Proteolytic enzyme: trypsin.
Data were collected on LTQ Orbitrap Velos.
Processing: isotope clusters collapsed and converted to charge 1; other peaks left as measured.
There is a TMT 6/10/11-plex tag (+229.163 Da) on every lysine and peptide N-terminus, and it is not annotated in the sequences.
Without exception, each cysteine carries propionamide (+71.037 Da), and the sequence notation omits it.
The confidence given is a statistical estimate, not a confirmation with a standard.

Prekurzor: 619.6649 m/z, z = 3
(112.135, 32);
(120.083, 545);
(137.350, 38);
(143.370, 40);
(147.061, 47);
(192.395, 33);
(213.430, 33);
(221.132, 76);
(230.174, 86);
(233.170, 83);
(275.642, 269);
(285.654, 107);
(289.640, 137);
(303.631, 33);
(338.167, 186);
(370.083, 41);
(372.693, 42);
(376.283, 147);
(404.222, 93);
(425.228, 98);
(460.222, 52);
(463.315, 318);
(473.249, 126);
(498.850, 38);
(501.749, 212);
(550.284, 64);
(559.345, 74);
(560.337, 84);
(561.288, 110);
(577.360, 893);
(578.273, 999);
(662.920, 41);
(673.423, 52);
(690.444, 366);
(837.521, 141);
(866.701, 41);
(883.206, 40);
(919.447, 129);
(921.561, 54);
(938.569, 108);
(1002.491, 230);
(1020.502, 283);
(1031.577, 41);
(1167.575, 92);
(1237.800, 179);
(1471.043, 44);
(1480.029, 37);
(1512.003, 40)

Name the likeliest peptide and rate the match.
CCPPFTFLNSK (99%)

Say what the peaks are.
F immonium = 120.083, cleaved tag = 230.174, y1 = 376.283, b1 = 404.222, y2 = 463.315, a2 = 550.284, y3-18 = 559.345, y3-17 = 560.337, y3 = 577.360, b2 = 578.273, y4-17 = 673.423, y4 = 690.444, y5 = 837.521, b5 = 919.447, y6 = 938.569, b6-18 = 1002.491, b6 = 1020.502, b7 = 1167.575

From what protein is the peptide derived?
Myelin-associated oligodendrocyte basic protein (Mobp, Q9D2P8), residues 26 to 36.